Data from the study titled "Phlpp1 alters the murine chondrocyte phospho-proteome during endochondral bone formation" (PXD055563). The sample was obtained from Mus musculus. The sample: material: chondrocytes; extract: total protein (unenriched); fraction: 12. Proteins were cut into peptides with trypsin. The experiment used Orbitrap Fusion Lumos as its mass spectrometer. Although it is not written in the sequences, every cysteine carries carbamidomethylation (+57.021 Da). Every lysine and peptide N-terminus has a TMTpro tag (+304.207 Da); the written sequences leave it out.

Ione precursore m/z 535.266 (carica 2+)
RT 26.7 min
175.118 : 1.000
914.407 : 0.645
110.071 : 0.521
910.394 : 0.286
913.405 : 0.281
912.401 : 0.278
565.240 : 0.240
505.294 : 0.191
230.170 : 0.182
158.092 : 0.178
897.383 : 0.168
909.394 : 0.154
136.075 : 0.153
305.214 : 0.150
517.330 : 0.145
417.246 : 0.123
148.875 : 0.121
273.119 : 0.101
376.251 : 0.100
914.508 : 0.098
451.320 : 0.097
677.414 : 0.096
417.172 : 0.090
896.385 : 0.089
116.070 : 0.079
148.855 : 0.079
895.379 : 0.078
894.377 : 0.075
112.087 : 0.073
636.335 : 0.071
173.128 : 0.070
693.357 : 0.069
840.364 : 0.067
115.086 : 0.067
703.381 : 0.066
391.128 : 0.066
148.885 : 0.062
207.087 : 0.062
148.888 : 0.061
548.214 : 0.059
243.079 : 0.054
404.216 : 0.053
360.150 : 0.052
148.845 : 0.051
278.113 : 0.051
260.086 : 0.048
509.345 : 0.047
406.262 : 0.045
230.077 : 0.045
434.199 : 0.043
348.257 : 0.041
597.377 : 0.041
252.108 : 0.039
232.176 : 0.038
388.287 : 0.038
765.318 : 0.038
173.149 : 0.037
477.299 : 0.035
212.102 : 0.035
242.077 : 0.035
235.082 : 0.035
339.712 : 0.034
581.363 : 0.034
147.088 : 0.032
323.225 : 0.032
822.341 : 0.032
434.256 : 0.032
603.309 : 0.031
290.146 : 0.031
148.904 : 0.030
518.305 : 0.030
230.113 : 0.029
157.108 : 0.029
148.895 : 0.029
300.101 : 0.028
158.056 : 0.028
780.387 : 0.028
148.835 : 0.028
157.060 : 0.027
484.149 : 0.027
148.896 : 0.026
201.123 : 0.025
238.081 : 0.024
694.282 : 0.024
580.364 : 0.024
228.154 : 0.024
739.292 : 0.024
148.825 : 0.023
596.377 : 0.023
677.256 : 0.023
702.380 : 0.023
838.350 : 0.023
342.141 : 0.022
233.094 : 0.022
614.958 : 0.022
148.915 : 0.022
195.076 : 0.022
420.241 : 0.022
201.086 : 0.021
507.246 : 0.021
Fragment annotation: 175.118 y1 | 290.146 y2 | 434.199 y4 | 565.240 y5 | 694.282 y6 | 376.251 b1 | 505.294 b2 | 636.335 b3 | 693.357 b4 | 780.387 b5 | 157.108 y1-H2O | 158.092 y1-NH3 | 273.119 y2-NH3 | 360.150 y3-NH3 | 417.172 y4-NH3 | 548.214 y5-NH3 | 677.256 y6-NH3 | 348.257 a1 | 477.299 a2 | 242.077 internal-GSD-H2O | 260.086 internal-GSD | 391.128 internal-MGSD | 112.087 Imm-R-NH3 | 305.214 intact tag
Candidate: AEMGSDR
Estimated confidence: very high, 99%
Modifications: only the fixed ones | Molecular formula: C36[13C]7H73N11[15N]2O16S | Monoisotopic mass: 1068.5194 Da | Bonds covered: 6 of 6 | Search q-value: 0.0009 | From protein: Polyprenol dehydrogenase (Dhrsx, Q8VBZ0) | Residues: 89-95 | Species: Mus musculus | Measured neutral mass: 1068.517 Da | Order taken from the database: none